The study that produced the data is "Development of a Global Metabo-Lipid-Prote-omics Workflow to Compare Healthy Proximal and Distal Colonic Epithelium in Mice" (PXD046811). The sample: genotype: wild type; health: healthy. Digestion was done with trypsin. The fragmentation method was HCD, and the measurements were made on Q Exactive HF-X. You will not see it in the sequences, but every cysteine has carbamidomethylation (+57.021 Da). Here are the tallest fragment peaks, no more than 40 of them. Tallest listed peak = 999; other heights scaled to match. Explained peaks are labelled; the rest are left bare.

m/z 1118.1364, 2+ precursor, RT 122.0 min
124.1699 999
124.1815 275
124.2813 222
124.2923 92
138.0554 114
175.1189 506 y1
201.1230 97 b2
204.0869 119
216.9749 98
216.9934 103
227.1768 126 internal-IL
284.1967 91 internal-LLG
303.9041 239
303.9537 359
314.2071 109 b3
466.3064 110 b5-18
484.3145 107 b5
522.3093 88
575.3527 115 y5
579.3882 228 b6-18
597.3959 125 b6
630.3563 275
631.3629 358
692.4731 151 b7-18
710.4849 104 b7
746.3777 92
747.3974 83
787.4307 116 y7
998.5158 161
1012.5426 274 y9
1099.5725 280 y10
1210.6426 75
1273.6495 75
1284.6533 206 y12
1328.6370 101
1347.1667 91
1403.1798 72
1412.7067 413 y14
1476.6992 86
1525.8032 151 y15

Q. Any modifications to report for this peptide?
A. No modifications to list.

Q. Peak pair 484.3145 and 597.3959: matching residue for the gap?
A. That is a gap of 113.0814, so it matches leucine or isoleucine (L/I) (residue mass 113.0841).

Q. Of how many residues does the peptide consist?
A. 22 residues in total.

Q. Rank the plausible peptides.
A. SILLGLLLGAGQSPQPDSSLIR
Estimated confidence: 0.99

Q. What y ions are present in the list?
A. y1, y5, y7, y9, y10, y12, y14 and y15.

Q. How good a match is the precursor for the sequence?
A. Calculation gives m/z 1118.1390, hence an error of -2.3 ppm.

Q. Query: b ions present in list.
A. b2, b3, b5, b6 and b7.